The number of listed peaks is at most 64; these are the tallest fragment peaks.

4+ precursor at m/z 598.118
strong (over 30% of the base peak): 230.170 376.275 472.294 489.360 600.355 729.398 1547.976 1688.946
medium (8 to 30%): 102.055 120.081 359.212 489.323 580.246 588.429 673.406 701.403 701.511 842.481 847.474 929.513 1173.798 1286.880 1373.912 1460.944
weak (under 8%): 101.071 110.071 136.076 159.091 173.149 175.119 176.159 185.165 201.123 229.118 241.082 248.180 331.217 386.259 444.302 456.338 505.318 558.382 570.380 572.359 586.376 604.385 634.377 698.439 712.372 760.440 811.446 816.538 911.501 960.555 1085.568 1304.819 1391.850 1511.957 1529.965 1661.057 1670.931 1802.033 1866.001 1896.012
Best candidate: [TMT6plex]-ELQELSSSIK[TMT6plex]DLVLK[TMT6plex]
Estimated confidence: 99%
Mods: a TMT 6/10/11-plex tag on the N-terminus, a TMT 6/10/11-plex tag on K10 and a TMT 6/10/11-plex tag on K15
Share of listed intensity explained: 81%
Bonds covered: 14 of 14
Protein: E3 UFM1-protein ligase 1 (UFL1, O94874)
Taxon: Homo sapiens
Neutral mass: 2388.443 Da
Fragment ions: 729.398 -> b4, 489.360 -> y2, 1547.976 -> y10, 600.355 -> b3, 376.275 -> y1, 472.294 -> b2, 230.170 -> cleaved tag, 1688.946 -> b11, 588.429 -> y3, 1460.944 -> y9, 1173.798 -> y6, 1373.912 -> y8, 842.481 -> b5, 359.212 -> b1, 701.403 -> a4, 929.513 -> b6, 1286.880 -> y7, 102.055 -> imm(E), 673.406 -> SIK[TMT6plex]D internal, 701.511 -> y4, 816.538 -> y5, 586.376 -> IK[TMT6plex]D internal, 201.123 -> LS internal, 1661.057 -> y11, 558.382 -> SIK[TMT6plex] internal, 1529.965 -> y10-H2O, 101.071 -> imm(Q), 712.372 -> b4-NH3, 1802.033 -> b12, 572.359 -> a3, 444.302 -> a2, 1085.568 -> b8-H2O, 229.118 -> DL internal, 911.501 -> b6-H2O, 1670.931 -> b11-H2O, 331.217 -> a1

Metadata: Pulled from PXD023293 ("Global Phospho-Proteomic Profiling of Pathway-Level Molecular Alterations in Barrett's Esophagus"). Taxonomy: Homo sapiens. Experimental condition: material: esophageal biopsy; multiplexed: Barrett's esophagus, paired adjacent normal and non-Barrett's control biopsies. Digestion: trypsin. Mass spectrometer used: Q Exactive HF-X. The software merged each recognised isotope cluster into one peak at charge 1.